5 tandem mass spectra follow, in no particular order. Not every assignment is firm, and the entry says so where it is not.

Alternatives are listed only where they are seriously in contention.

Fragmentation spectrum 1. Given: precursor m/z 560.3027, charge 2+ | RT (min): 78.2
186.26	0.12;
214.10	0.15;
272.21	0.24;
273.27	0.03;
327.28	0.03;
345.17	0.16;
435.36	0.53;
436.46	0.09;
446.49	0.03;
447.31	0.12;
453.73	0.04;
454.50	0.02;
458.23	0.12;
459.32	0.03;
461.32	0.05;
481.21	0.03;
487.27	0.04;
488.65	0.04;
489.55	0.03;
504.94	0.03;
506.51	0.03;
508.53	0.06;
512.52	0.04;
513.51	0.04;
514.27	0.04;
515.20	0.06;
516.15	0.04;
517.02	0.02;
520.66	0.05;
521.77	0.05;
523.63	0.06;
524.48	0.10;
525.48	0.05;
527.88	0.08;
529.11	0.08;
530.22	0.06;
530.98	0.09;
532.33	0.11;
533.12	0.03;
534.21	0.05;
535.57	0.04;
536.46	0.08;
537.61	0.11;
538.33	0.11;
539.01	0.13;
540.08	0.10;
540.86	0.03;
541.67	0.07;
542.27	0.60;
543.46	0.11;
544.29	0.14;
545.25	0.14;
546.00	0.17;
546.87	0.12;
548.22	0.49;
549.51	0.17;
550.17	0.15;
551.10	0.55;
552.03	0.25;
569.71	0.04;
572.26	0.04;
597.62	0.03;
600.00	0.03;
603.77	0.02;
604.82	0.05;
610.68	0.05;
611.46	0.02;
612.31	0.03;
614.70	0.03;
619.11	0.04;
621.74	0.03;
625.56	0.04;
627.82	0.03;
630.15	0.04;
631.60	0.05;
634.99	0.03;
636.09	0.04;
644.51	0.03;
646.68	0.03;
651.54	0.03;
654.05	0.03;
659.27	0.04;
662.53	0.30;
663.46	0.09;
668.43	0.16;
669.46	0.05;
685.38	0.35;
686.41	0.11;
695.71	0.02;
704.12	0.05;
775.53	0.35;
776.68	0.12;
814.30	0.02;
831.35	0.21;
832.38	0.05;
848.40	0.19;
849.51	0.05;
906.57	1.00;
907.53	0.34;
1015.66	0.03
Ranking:
1. NVMLNIYPR [confident]
Modifications: none; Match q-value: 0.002; Protein match: Exosome complex component SKI6 (SKI6, P46948); Taxon: Saccharomyces cerevisiae
Matched peaks: 272.21: y2 +PR, 435.36: y3 +Y, 548.22: y4 +I, 775.53: y6 +LN, 906.57: y7 +M, 214.10: b2 +NV, 345.17: b3 +M, 458.23: b4 +L, 572.26: b5 +N, 685.38: b6 +I, 848.40: b7 +Y, 668.43: b6-NH3, 831.35: b7-NH3, 186.26: a2, 544.29: a5, 551.10: precursor-H2O(2+), 436.46: y3 iso1, 459.32: b4 iso1, 669.46: b6-NH3 iso1, 686.41: b6 iso1, 776.68: y6 iso1, 832.38: b7-NH3 iso1, 849.51: b7 iso1, 907.53: y7 iso1

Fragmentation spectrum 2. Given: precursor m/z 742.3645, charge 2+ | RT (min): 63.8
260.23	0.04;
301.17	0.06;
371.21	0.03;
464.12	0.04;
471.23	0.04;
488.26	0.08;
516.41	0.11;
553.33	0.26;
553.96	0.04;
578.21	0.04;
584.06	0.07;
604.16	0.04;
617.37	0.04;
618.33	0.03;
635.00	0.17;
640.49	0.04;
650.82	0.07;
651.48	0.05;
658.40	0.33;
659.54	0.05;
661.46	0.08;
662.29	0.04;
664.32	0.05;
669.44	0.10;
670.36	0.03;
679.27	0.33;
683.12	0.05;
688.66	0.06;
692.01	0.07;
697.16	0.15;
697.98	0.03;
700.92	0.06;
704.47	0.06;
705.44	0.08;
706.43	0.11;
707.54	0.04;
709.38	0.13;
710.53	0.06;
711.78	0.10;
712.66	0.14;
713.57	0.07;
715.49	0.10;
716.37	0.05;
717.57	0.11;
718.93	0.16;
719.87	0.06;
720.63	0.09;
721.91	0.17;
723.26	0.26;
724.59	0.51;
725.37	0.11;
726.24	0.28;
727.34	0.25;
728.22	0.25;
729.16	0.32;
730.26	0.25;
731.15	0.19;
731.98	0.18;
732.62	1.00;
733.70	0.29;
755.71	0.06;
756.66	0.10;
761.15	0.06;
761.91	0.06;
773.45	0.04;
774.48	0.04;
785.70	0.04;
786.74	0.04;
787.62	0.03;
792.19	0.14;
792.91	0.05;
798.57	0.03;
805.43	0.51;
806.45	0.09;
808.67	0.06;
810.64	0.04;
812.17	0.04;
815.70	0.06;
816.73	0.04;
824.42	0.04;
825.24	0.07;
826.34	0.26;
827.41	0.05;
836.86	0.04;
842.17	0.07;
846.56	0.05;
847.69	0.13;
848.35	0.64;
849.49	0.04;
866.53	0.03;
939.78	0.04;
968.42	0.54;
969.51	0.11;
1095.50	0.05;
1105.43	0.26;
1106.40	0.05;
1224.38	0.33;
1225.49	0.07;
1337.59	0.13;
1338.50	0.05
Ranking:
1. TNYHYFPTAELK [confident]
Modifications: none; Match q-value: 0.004; Protein match: Pro-apoptotic serine protease NMA111 (NMA111, P53920); Taxon: Saccharomyces cerevisiae
Matched peaks: 260.23: y2 +LK, 658.40: y6, 805.43: y7 +F, 968.42: y8 +Y, 1105.43: y9 +H, 553.33: y9(2+), 635.00: y10(2+) +Y, 679.27: b5, 826.34: b6 +F, 1095.50: b9 +PTA, 1224.38: b10 +E, 1337.59: b11 +L, 669.44: b11(2+), 371.21: y3-H2O, 488.26: a4, 659.54: y6 iso1, 806.45: y7 iso1, 827.41: b6 iso1, 969.51: y8 iso1, 1106.40: y9 iso1, 1225.49: b10 iso1, 1338.50: b11 iso1

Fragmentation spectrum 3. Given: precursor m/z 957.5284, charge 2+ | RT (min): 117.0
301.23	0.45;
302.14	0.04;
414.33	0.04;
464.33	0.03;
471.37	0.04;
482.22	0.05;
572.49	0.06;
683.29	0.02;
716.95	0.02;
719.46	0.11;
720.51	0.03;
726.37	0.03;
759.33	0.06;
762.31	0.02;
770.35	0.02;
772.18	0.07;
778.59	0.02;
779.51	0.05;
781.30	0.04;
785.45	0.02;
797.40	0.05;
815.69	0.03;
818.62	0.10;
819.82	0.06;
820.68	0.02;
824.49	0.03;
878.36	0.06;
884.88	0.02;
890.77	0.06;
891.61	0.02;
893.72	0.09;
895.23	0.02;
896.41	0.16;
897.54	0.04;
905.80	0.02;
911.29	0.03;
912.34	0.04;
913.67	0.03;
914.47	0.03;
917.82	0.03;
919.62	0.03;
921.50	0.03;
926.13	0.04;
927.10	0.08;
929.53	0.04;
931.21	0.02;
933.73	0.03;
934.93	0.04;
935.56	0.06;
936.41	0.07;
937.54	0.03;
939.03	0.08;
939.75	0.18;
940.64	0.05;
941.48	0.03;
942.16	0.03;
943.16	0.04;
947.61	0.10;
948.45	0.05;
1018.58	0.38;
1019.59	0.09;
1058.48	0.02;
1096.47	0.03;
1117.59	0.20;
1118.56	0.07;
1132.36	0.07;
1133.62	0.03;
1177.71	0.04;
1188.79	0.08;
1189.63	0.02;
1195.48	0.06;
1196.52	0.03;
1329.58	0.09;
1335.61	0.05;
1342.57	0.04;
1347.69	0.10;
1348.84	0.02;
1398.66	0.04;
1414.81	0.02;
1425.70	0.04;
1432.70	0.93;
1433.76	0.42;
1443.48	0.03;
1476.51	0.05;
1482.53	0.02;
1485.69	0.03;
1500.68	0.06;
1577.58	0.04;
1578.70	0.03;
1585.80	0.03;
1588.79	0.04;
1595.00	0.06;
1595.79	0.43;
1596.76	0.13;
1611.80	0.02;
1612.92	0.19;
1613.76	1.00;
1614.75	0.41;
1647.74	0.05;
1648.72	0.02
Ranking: not identified

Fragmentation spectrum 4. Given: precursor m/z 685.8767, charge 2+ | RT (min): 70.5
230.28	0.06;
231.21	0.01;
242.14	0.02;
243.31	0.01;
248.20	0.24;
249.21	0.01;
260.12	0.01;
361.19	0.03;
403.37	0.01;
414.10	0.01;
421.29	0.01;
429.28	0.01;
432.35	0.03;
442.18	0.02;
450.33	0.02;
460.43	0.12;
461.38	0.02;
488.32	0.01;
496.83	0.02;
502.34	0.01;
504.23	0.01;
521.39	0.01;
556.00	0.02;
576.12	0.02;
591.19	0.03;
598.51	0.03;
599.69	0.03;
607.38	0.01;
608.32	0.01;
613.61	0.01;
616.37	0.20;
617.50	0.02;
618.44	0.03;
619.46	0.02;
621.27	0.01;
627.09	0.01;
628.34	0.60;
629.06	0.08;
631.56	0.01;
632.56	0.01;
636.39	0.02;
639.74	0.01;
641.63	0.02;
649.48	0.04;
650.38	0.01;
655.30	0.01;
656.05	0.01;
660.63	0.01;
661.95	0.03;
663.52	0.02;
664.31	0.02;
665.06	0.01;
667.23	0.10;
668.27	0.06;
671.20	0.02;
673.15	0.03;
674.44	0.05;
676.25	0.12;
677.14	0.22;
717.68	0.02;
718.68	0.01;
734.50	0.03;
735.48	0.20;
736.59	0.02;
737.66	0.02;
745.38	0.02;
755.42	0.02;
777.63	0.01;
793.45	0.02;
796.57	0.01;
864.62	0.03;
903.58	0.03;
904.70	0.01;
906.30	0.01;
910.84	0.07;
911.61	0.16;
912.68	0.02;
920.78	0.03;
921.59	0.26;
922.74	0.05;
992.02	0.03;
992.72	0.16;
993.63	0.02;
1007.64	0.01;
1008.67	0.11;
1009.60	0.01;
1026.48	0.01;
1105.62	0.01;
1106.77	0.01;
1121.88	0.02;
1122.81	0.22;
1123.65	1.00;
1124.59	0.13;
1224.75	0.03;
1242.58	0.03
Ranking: not identified

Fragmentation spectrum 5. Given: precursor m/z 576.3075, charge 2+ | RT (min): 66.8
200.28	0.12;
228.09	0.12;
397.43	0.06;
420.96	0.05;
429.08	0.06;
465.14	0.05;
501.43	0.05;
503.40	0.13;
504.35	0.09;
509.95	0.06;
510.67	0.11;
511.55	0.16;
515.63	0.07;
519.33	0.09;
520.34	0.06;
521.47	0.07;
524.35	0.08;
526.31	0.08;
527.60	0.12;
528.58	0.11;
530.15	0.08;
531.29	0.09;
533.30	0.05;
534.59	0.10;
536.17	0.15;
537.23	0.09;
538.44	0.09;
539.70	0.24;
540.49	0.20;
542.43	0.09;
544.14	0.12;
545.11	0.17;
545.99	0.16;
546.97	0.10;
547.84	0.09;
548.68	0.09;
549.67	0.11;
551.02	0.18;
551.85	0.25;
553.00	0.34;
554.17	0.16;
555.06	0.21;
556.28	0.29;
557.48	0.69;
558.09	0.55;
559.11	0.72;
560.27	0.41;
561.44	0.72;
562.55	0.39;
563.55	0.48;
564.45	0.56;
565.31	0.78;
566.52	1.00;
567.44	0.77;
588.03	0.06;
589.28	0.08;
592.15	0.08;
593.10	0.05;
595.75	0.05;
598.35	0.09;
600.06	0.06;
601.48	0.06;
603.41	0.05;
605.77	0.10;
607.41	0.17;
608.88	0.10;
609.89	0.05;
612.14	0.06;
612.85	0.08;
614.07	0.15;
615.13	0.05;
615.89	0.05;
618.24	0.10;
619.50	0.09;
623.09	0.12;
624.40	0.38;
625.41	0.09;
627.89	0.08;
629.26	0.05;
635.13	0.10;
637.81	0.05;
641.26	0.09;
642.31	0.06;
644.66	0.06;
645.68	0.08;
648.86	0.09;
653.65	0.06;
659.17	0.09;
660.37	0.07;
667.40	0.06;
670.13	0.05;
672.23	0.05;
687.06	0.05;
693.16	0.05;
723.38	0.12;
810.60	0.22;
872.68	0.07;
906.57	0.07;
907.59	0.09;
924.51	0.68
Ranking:
1. NLNSVLNYSK [probable]
Modifications: none; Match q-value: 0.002; Protein match: Low affinity K(+) transporter 1 (KCH1, P47114); Taxon: Saccharomyces cerevisiae
Matched peaks: 397.43: y3 +YSK, 624.40: y5 +LN, 723.38: y6 +V, 810.60: y7 +S, 924.51: y8 +N, 228.09: b2 +NL, 641.26: b6, 607.41: y5-NH3, 906.57: y8-H2O, 907.59: y8-NH3, 200.28: a2, 625.41: y5 iso1

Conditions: Taxon: Saccharomyces cerevisiae. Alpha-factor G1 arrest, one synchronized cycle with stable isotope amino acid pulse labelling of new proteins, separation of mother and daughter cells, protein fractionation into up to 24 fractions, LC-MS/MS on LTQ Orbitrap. Protease for the digest: trypsin. The mass spectrometer was LTQ Orbitrap. Expect fragment mass errors of up to 0.5 m/z.